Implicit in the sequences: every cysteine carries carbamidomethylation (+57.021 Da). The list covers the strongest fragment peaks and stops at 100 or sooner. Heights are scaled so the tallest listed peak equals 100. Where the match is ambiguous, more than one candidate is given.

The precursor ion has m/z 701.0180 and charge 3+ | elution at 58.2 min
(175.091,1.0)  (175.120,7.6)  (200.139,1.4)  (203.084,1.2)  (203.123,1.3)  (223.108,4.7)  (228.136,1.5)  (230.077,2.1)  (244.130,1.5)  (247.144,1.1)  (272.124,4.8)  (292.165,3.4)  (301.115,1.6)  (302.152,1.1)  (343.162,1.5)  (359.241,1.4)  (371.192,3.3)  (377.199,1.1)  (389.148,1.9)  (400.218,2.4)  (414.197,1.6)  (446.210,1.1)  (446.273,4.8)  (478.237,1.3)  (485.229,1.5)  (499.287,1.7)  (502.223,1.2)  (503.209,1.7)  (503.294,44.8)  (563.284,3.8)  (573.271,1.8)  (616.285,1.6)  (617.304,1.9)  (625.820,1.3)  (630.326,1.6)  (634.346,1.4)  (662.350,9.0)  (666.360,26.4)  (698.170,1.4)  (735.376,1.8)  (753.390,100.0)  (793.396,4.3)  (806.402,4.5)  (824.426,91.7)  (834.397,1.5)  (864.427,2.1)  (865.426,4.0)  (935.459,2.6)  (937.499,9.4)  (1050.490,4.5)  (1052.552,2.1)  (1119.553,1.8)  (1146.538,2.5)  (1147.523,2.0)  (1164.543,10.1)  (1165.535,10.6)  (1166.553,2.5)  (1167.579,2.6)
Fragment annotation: {"y1 +R": 175.12, "y3 +LA": 359.24, "y4 +S": 446.27, "y5 +G": 503.29, "y6 +Y": 666.36, "y7 +S": 753.39, "y7 2+": 377.20, "y8 +A": 824.43, "y9 +L": 937.50, "b2 +YK": 292.17, "b5 +DGV": 563.28, "b6 +V": 662.35, "b7 +M": 793.40, "b8 +A": 864.43, "b9 +A": 935.46, "b10 +D": 1050.49, "b11 +N": 1164.54, "y7-H2O": 735.38, "b4-H2O": 446.21, "b11-H2O": 1146.54, "b11-NH3": 1147.52, "int. MA-CO": 175.09, "int. NL-CO": 200.14, "int. MA": 203.08, "int. NL": 228.14, "int. DN": 230.08, "int. KD": 244.13, "int. DGV": 272.12, "int. ADN": 301.12, "int. VMA": 302.15, "int. DNL": 343.16, "int. DGVV": 371.19, "int. MAAD": 389.15, "int. KDGV": 400.22, "int. ADNL": 414.20}
First choice: YKDGVVMAADNLASYGSLAR
Reliability: 99%
PTMs: none; Calculated monoisotopic mass: 2100.0310 Da; Intensity explained: 87%; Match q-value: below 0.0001; Protein's organism: Sordaria macrospora; Precursor neutral mass: 2100.032 Da; Order not fixed by the main ion series: Y1-K2, D3-V5, L18-A19

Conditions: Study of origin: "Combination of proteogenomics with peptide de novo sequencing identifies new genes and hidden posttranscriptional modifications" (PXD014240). Biological source: Sordaria macrospora. Sample conditions: strain: R19027 (wild type); genotype: wild type; genome: PRJNA391581; material: mycelium; time: 7 days; medium: BMM liquid medium; method: trypsin digestion, pH 8. Enzyme: trypsin.